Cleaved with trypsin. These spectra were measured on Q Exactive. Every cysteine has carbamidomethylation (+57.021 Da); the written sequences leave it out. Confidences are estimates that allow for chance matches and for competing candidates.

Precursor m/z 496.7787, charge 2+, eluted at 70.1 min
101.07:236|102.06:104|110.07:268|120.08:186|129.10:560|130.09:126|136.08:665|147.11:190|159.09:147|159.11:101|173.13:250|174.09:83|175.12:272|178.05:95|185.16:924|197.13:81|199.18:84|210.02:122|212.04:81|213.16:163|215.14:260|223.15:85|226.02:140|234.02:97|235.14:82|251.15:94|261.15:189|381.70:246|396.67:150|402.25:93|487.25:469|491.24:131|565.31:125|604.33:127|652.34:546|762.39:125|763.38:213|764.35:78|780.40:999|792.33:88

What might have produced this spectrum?
VIQSYNIR (99%)

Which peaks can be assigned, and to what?
y1 175.12; y3 402.25; y4 565.31; y5 652.34; y6 780.40; b2 213.16; y6-H2O 762.39; y6-NH3 763.38; y6-H2O²⁺ 381.70; a2 185.16; immonium Q 101.07; immonium Y 136.08

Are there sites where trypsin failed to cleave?
No missed sites.

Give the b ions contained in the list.
b2.

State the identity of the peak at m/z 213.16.
The ion observed at m/z 213.16 is b2. It represents the first 2 residues (VI), charge 1+.